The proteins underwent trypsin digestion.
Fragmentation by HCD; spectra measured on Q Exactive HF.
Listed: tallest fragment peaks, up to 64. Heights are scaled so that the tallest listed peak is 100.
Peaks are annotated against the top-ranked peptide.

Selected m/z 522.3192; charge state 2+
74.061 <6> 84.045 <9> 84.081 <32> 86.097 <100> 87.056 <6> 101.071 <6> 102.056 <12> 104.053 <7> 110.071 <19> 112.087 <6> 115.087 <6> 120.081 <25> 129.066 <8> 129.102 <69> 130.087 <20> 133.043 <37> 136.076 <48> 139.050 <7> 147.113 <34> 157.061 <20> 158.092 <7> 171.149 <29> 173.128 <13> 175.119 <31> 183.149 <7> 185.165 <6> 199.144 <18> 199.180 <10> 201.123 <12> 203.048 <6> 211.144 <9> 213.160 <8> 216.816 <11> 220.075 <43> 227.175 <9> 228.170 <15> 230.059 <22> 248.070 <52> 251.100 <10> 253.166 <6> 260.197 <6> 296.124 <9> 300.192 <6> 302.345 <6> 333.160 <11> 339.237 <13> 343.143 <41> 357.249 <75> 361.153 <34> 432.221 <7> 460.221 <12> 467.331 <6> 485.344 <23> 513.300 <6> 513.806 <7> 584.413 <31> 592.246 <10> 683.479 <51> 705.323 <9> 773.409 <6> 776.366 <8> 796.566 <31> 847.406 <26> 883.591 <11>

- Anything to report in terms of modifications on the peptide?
  Yes; carbamidomethylation on C1.

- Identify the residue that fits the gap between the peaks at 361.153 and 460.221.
  gap=99.068; residue=valine (V); residue mass=99.068

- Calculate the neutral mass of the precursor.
  Using (m/z − 1.00728) × 2, the mass is 1042.624 Da.

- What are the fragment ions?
  147.113 is y1; 260.197 is y2; 357.249 is y3; 485.344 is y4; 584.413 is y5; 683.479 is y6; 796.566 is y7; 883.591 is y8; 248.070 is b2; 361.153 is b3; 460.221 is b4; 129.102 is y1-H2O; 130.087 is y1-NH3; 339.237 is y3-H2O; 467.331 is y4-H2O; 230.059 is b2-H2O; 343.143 is b3-H2O; 133.043 is a1; 220.075 is a2; 333.160 is a3; 513.806 is prec-NH3(2+); 173.128 is internal SI-CO; 183.149 is internal PL-CO; 185.165 is internal IV-CO; 201.123 is internal SI; 211.144 is internal PL; 213.160 is internal IV; 228.170 is internal VK; 300.192 is internal SIV; 84.081 is immonium K-NH3; 86.097 is immonium L/I

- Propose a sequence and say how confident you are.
  * C[+57.0215]SIVVKPLK (confidence 0.85)
* C[+57.0215]SLVVKPLK (confidence 0.15)
The I/L forms fit the peaks equally well.
Probably co-isolated: VVAALC[+57.0215]DAAR, 2+, precursor 523.28. Ions: 175.119 is y1; 199.144 is b2; 432.221 is y4; 592.246 is y5; 776.366 is y7; 847.406 is y8